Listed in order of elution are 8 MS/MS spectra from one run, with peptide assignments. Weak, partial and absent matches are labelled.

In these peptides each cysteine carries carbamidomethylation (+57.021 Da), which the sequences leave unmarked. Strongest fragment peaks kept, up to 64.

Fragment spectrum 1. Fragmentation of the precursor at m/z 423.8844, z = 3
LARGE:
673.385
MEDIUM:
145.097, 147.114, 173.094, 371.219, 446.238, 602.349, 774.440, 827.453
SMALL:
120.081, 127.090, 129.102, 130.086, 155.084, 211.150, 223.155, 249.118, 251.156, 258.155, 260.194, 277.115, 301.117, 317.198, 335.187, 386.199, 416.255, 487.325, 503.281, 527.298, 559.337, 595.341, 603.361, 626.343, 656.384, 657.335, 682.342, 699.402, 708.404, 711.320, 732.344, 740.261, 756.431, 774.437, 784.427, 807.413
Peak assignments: none made
Peptide call: unassigned

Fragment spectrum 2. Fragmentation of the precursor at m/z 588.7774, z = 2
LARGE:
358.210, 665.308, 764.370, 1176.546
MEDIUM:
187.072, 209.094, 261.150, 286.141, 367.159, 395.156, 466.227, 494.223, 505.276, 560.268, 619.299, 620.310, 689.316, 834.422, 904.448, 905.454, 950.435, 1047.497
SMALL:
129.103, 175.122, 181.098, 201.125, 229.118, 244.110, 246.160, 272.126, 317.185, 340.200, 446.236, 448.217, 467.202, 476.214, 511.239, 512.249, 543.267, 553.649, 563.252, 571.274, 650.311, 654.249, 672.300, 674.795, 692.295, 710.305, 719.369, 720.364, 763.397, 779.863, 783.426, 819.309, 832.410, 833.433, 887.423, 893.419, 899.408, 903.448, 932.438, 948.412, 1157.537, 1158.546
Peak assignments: none made
Peptide call: unidentified

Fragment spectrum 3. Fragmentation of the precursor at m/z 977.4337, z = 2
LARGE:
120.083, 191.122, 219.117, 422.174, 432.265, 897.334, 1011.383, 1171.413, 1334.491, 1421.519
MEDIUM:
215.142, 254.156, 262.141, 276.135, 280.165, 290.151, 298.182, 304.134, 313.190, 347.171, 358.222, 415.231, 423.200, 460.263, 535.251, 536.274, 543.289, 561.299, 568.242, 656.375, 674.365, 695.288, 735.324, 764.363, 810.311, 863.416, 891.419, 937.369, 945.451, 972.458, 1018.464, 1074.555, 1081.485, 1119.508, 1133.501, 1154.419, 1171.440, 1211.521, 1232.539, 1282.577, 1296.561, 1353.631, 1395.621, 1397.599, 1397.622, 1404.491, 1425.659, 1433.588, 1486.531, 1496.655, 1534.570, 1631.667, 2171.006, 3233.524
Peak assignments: 536.274: y(4) | 972.458: y(7) +CIY | 1119.508: y(8) +F | 1282.577: y(9) +Y | 1353.631: y(10) +A | 254.156: y(2)-H2O | 120.083: immonium F
Peptide call: SPEDTAAYFCIYTYPR, probability 0.65 / something unlisted, probability 0.35

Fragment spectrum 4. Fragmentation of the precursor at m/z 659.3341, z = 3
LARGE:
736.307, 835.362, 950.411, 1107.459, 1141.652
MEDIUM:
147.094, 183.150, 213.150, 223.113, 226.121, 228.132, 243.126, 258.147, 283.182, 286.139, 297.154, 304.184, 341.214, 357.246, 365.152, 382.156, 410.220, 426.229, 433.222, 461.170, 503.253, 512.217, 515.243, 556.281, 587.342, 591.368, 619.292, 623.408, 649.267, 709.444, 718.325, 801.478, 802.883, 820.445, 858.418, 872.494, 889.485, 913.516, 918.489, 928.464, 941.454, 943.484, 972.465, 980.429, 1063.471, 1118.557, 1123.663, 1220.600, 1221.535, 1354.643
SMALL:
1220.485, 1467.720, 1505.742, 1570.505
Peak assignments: 649.267: y(5) | 736.307: y(6) +S | 950.411: y(8) +DV | 1063.471: y(9) +L | 1467.720: y(13) | 913.516: b(9)
Peptide call: VLAPQISFGLDVSSEEER, probability 0.60 / something unlisted, probability 0.40

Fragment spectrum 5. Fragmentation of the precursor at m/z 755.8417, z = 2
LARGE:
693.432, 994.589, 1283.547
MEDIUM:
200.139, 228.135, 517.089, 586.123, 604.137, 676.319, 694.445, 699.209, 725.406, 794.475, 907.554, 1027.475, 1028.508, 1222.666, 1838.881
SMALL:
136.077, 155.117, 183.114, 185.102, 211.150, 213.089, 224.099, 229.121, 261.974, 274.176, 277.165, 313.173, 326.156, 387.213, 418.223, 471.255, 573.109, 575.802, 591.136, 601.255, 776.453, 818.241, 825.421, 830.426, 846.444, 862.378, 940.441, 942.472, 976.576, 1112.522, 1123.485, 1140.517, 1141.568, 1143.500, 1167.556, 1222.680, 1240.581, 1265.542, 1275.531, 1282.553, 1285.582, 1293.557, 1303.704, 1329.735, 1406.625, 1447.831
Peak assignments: none made
Peptide call: no confident match

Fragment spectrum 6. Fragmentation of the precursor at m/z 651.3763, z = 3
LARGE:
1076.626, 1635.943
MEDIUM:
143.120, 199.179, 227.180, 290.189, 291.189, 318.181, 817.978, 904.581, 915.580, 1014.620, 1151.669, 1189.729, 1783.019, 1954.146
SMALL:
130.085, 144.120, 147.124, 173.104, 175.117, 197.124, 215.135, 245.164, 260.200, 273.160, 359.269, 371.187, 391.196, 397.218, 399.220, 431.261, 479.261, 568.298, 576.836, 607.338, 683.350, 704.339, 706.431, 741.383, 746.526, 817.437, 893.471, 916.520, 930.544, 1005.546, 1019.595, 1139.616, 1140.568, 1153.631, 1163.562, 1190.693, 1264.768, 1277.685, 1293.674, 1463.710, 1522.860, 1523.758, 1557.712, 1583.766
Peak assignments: none made
Peptide call: none found

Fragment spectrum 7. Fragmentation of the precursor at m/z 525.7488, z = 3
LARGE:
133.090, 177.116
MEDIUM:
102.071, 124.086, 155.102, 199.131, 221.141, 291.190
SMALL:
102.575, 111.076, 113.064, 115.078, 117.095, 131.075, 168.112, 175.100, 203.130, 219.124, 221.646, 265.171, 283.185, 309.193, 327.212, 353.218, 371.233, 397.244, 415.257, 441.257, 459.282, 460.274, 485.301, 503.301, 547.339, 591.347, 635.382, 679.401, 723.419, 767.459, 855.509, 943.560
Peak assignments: none made
Peptide call: no reliable match

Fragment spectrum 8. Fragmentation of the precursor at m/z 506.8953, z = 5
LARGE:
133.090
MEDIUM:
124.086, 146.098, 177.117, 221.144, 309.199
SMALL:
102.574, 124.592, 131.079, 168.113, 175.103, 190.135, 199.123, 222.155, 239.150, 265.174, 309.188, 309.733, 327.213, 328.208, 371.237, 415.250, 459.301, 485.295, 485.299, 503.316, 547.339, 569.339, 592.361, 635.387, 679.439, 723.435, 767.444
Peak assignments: none made
Peptide call: unassigned

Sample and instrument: Proteins were digested with trypsin.